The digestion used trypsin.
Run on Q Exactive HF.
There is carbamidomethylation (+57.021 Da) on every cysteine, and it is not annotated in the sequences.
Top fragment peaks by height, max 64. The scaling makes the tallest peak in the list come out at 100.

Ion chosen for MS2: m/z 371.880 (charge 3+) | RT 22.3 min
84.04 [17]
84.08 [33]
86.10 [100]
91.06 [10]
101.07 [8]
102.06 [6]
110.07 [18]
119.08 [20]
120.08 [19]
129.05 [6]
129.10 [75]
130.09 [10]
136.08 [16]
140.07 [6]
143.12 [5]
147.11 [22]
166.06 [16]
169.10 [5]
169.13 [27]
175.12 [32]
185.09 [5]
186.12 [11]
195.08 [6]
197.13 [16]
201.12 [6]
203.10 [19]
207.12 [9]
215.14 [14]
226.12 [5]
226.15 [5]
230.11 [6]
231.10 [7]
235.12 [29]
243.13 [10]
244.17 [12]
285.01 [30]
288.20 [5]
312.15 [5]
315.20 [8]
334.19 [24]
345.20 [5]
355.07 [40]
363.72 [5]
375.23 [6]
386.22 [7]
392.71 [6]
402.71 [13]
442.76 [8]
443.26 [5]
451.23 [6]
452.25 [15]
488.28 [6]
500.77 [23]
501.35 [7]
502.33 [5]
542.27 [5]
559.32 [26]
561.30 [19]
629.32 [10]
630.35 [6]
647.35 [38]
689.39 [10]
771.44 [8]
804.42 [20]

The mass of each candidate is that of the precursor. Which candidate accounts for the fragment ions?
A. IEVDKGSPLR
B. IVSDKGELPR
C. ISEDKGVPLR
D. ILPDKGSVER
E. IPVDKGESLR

Best fit: E
Series b and y, matched ions: 4 for A, 2 for B, 4 for C, 2 for D and 10 for E.

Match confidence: 99%
Marked peaks: 86.10: L/I immonium | 84.08: K-NH3 immonium | 175.12: y1 | 334.19: y9 3+ | 500.77: y9 2+ | 804.42: y7 | 561.30: y5 | 84.04: E-H2O immonium | 452.25: y8 2+ | 402.71: y7 2+ | 689.39: y6 | 102.06: E immonium | 375.23: y3 | 312.15: internal-PVD | 288.20: y2 | 345.20: y6 2+